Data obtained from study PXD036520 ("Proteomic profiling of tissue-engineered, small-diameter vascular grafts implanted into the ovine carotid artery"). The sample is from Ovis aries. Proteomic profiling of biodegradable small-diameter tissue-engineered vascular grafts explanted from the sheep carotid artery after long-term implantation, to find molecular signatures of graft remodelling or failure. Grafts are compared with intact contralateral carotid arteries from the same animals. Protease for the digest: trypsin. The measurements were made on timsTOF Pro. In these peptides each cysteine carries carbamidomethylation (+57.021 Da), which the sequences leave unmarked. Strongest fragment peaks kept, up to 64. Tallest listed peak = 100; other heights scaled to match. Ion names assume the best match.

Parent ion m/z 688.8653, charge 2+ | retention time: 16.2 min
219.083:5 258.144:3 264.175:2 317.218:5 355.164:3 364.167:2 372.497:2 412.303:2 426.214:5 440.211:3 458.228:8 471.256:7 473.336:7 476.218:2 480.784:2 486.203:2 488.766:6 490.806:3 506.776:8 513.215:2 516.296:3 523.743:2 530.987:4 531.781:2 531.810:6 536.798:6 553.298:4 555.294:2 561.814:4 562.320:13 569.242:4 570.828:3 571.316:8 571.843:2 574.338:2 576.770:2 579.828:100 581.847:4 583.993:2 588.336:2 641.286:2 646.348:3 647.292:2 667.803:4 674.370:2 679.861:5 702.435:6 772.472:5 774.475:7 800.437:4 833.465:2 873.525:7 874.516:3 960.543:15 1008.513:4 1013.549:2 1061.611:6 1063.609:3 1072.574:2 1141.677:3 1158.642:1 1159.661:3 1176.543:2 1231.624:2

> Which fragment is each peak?
317.22 y3, 588.34 y5, 772.47 y7, 873.53 y8, 960.54 y9, 480.78 y9(2+), 1061.61 y10, 1158.64 y11, 579.83 y11(2+), 219.08 b2, 571.32 y5-NH3, 570.83 y11-H2O(2+), 486.20 b5-H2O, 679.86 precursor-H2O(2+), 458.23 int PTSTA

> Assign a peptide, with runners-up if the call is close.
SMPTSTALDRVAK
ID confidence: 0.99

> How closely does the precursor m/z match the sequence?
The mass error is +2.2 ppm, as the calculated m/z is 688.8638.